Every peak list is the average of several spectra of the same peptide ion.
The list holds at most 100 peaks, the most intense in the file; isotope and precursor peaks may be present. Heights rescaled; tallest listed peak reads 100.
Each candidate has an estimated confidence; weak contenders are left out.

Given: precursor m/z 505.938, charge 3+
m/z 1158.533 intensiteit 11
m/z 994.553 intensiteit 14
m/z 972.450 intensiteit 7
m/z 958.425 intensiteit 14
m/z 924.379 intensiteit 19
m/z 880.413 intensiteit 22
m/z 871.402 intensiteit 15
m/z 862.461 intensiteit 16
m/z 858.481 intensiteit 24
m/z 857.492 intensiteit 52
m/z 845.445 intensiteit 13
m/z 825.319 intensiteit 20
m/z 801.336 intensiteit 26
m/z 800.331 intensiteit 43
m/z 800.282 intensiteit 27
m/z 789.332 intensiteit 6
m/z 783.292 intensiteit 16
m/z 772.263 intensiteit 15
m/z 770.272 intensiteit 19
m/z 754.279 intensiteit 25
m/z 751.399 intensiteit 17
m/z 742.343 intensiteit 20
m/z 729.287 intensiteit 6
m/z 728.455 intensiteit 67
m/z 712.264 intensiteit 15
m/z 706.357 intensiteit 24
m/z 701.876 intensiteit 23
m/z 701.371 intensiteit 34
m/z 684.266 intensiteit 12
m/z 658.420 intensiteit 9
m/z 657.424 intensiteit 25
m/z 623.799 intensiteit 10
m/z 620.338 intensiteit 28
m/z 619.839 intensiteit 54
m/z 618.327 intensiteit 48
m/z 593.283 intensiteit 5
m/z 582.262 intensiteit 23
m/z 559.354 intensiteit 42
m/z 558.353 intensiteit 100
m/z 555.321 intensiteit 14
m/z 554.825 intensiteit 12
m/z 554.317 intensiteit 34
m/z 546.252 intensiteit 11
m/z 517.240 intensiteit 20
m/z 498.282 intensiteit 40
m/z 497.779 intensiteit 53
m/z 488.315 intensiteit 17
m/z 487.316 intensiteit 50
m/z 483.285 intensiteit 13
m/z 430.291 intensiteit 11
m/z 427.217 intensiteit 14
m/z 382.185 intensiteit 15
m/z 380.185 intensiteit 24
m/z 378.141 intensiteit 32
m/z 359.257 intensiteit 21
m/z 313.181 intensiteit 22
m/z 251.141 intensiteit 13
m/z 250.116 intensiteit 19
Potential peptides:
* NYMLHEAVAGALVK [near certain]
Elemental formula: C68H110N18O19S; Calculated monoisotopic mass: 1514.7915 Da; Stretches of unproven order: L12-K14
Ion assignments:
250.116	a2
251.141	int LH
313.181	int AGAL
359.257	y3
380.185	int LHE
382.185	int MLH
430.291	y4
487.316	y5
488.315	y5 isotope
497.779	y10^2+
498.282	y10^2+ isotope
554.317	y11^2+
554.825	y11^2+ isotope
555.321	y11^2+ 2nd isotope
558.353	y6
559.354	y6 isotope
619.839	y12^2+
620.338	y12^2+ isotope
657.424	y7
658.420	y7 isotope
701.371	y13^2+
701.876	y13^2+ isotope
728.455	y8
857.492	y9
858.481	y9 isotope
958.425	b8
994.553	y10

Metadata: The sample was obtained from Zea mays. Fragmentation by CID.